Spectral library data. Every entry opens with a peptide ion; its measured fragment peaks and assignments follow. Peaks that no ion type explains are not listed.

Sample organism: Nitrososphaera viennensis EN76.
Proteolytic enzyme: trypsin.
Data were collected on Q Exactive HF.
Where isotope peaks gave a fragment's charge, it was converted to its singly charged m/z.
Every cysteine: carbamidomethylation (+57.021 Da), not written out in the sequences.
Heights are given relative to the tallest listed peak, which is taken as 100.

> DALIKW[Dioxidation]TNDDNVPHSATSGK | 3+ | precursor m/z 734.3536
159.0766 4 a2
186.1237 3 y2-18
187.0713 10 b2
204.1342 3 y2
230.0769 2 int ND
235.1189 5 int PH
242.1859 3 int IK
272.1603 3 a3
291.1656 2 y3
300.1552 31 b3
335.1688 1 y7-18^2
347.1714 4 int KW[Dioxidation]
392.2120 2 y4
413.2385 6 b4
460.2554 1 int IKW[Dioxidation]
463.2513 3 y5
494.2345 2 int PHSAT
532.2734 1 y6-18
550.2825 13 y6
602.7757 1 b10^2
687.3412 16 y7
759.4025 7 b6
766.3831 12 y8-18
784.3947 100 y8
830.8654 2 y15^2
883.4604 3 y9
886.4006 2 y16-17^2
997.5054 1 y10
1112.5311 1 y11
1204.5475 4 b10
1318.5854 6 b11
1417.6519 1 b12
1424.6350 3 y14-18
1442.6499 8 y14
1788.8134 12 y16
1901.8875 3 y17
Confidence: probable, 90%

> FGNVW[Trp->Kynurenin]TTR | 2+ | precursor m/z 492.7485
72.0813 19 immonium V
87.0557 15 immonium N
120.0809 100 immonium F
172.0718 3 int GN
175.1188 9 y1
177.1021 12 a2
186.1237 9 int NV-28
205.0971 17 b2
214.1180 3 int NV
259.1411 2 y2-17
271.1402 2 int GNV
276.1660 4 y2
319.1396 23 b3
377.2136 15 y3
390.2133 7 a4
418.2079 3 b4
549.2769 2 y4-18
550.2615 13 y4-17
567.2876 47 y4
666.3565 19 y5
763.3740 3 y6-17
780.3984 19 y6
820.3912 11 y7-17
837.4207 37 y7
Confidence: probable, 90%